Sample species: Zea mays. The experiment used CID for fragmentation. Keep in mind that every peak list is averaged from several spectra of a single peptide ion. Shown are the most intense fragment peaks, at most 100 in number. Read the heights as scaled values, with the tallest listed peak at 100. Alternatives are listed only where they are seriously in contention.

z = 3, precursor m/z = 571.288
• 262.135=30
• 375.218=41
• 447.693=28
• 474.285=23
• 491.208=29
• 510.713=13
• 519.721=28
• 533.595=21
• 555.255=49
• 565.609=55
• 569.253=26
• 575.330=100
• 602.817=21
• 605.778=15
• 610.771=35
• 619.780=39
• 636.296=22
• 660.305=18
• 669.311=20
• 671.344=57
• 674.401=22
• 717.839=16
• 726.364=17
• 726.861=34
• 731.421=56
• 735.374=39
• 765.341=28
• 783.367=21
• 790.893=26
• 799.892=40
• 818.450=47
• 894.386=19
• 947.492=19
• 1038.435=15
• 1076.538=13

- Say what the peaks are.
  y2 (262.135); y3 (375.218); y4 (474.285); y5 (575.330); y6 (674.401); y7 (731.421); y8 (818.450); y9 (947.492); y10 (1076.538); y11²⁺ (602.817); y12²⁺ (671.344); y13²⁺ (735.374); y14²⁺ (799.892); y14³⁺ (533.595); b5 (636.296); b6 (765.341); b7 (894.386); b7²⁺ (447.693); b8²⁺ (491.208); b9 (1038.435); b9²⁺ (519.721); b10²⁺ (569.253); b11²⁺ (619.780); b12²⁺ (669.311); b14²⁺ (783.367); y13-H2O²⁺ (726.364); y13-NH3²⁺ (726.861); y14-H2O²⁺ (790.893); b9-H2O²⁺ (510.713); b11-H2O²⁺ (610.771); b12-H2O²⁺ (660.305); precursor-NH3³⁺ (565.609)

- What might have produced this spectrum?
  [+42.0106]-AEQHKEESGVTVLDK
Confidence: confident, 99%